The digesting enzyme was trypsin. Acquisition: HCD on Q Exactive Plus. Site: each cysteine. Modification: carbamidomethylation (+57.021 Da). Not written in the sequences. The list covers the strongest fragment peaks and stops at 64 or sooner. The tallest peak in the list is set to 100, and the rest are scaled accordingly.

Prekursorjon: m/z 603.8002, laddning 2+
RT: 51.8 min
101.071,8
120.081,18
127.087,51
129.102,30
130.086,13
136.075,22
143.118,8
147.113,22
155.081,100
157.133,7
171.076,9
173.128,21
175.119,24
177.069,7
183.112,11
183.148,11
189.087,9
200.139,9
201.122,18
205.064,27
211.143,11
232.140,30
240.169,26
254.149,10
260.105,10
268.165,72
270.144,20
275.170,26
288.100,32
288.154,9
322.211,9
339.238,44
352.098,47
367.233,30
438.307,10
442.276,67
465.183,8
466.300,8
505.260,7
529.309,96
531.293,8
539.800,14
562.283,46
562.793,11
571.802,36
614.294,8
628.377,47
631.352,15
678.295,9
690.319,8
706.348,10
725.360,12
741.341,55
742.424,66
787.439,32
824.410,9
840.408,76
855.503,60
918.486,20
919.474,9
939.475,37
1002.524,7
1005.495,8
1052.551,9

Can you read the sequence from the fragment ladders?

Neutral mass 1205.586 Da (precursor m/z 603.8002, 2+).

y series from the C-terminal end, starting value H2O + H+ (19.018):
y1 175.119: +156.101 = R
y2 232.140: +57.021 = G
y4 442.276: +210.136 = possibly L/I + P (order not shown)
y5 529.309: +87.033 = S
y6 628.377: +99.068 = V
y7 742.424: +114.047 = N
y8 855.503: +113.079 = L/I
End of the y ladder to MH+: 351.09 = a stretch of undetermined residues

b series (read from the N-terminus; start 1.007, a proton):
b2 205.064: +204.057 = possibly G + M(+15.99) (order not shown)
b3 352.098: +147.034 = M(+15.99)
b4 465.183: +113.085 = L/I
b6 678.295: +213.112 = possibly G + R, or N + V (order not shown)

These singly charged ions give only part of the sequence: <gap 204.057>M(+15.99)LNVS<gap 210.136>GR. Read L as L or I.

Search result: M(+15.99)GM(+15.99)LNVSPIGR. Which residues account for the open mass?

204.057: M(+15.99)G, 204.057 by calculation
210.136: PI, 210.137 by calculation
The whole peptide comes to 1205.590 Da, against 1205.586 measured.

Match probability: 99%
Explained peaks: y5 (529.309) | int. PIG (268.165) | y4 (442.276) | y7 (742.424) | y8 (855.503) | y6 (628.377) | b3 (352.098) | p-CH4SO++ (571.802) | b3-CH4SO (288.100) | y2 (232.140) | b2 (205.064) | y1 (175.119) | b6 (678.295) | b6-CH4SO (614.294) | b4 (465.183) | a2 (177.069)